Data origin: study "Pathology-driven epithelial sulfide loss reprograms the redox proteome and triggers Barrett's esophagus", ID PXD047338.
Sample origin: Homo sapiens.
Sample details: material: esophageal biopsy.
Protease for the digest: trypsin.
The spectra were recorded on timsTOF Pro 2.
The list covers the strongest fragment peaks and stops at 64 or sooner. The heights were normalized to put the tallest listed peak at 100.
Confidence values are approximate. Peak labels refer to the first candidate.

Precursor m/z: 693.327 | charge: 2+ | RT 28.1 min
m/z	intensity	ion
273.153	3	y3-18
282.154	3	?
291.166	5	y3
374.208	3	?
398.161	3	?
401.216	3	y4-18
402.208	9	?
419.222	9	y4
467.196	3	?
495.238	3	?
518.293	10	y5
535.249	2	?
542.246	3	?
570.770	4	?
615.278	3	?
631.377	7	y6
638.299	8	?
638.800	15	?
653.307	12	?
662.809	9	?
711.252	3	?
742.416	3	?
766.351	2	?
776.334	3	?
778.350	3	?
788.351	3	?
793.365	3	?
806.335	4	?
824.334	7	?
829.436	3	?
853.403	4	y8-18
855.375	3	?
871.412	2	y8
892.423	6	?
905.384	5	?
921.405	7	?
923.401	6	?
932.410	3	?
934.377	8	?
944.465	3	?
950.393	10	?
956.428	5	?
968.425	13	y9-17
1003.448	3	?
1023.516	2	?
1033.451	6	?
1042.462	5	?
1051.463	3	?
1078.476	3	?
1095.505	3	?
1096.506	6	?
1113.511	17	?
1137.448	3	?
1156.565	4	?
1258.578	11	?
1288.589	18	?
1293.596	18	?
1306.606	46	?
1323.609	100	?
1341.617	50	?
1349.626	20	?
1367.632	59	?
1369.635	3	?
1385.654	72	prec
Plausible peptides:
1) EVATNSELVQSGK, carrying an aluminium ion in place of three protons (+23.958 Da) at an undetermined site 40%
Measured neutral mass: 1384.639 Da